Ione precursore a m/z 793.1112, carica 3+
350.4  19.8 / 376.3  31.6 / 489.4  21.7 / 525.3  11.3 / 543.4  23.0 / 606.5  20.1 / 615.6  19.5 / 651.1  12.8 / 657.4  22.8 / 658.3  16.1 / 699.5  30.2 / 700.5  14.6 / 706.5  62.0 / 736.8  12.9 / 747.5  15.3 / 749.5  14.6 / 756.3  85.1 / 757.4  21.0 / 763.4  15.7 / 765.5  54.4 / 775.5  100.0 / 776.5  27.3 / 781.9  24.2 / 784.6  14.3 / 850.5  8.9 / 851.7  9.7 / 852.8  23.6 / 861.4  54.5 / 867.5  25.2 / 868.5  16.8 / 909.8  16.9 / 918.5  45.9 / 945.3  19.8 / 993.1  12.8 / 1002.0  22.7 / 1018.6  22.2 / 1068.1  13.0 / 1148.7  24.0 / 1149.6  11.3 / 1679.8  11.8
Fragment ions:
376.3 y1
489.4 y2
699.5 y4
350.4 y4(2+)
615.6 y9(2+)
651.1 y10(2+)
756.3 y12(2+)
861.4 y14(2+)
918.5 y15(2+)
1018.6 y17(2+)
1068.1 y18(2+)
543.4 b5
657.4 b6
867.5 b8
1148.7 b11
945.3 b18(2+)
1002.0 b19(2+)
525.3 b5-18
850.5 b8-17
700.5 y4 iso1
868.5 b8 iso1
1149.6 b11 iso1
Match: NEVSLNPLPLATEEGNPLLK(tmt) (confidence 0.99)
Precursor mass error: +0.6 ppm; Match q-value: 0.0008; Source protein: Neutral amino acid transporter B(0) (Slc1a5, P51912); Location: 515-534; Measured neutral mass: 2376.312 Da; Order not fixed by the main ion series: N1-E2, S4-L5, P7-L8, P9-L10, T12-N16, P17-L18

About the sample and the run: The origin of the sample is Mus musculus. Conditions of this sample: strain: NIH3T3; material: cell lysate; extract: biotinylated 20(S)-hydroxycholesterol probe pulldown; method: TMT6plex labelling, real-time search. The peptides result from digestion with trypsin. Fragmentation used: CID. Low-resolution MS/MS; allow 0.5 m/z on fragment masses.